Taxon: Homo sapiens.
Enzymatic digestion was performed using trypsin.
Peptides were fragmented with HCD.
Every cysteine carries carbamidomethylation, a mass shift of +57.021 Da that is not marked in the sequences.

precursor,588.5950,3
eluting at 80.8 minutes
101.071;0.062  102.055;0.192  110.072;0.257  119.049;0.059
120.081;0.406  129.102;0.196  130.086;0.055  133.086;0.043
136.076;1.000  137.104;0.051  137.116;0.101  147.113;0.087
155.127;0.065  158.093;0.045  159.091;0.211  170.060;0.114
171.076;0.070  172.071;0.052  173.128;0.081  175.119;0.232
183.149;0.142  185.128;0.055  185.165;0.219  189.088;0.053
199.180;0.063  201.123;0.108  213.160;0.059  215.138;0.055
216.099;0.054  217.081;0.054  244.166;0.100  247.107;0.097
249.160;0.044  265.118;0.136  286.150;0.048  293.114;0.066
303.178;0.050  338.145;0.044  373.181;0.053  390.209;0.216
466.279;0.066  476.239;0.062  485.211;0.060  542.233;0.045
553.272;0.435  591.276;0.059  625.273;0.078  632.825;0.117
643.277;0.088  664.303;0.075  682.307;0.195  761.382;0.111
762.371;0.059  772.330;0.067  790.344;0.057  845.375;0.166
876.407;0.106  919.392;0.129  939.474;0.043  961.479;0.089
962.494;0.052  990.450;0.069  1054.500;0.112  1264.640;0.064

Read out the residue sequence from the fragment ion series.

Precursor m/z 588.5950 at 3+ works out to 1762.763 Da neutral mass.

Series: y; read from: C-terminus; start: water plus a proton (19.018):
y1 175.119: +156.101 = R
y2 303.178: +128.059 = Q
y3 390.209: +87.031 = S
y4 553.272: +163.063 = Y
y5 682.307: +129.035 = E
y6 845.375: +163.068 = Y
Final y -> MH+: 918.40 = an unassigned stretch

Reading the b ions from the N-terminus, with a proton (1.007) as the start:
b? 485.211: +484.204 = an unassigned stretch
b? 542.233: +57.022 = G
b? 643.277: +101.044 = T
b? 790.344: +147.067 = F
b? 919.392: +129.048 = E

Result: [gap 484.204]GTFEYEYSQR, incomplete where a mass is shown.

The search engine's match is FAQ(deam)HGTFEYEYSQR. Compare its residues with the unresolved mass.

The gap of 484.204 is FAQ(deam)H, calculated 484.207.
Peptide mass: 1762.759 Da (calculated).

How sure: near certain, 99%
Peak assignments:
mz,ion
101.071,imm Q
102.055,imm E
110.072,imm H
120.081,imm F
136.076,imm Y
158.093,y1-NH3
175.119,y1
265.118,int EY-CO
286.150,y2-NH3
293.114,int EY
303.178,y2
338.145,int AQ(deam)H
373.181,y3-NH3
390.209,y3
485.211,b4
542.233,b5
553.272,y4
625.273,b6-H2O
643.277,b6
664.303,y5-H2O
682.307,y5
772.330,b7-H2O
790.344,b7
845.375,y6
919.392,b8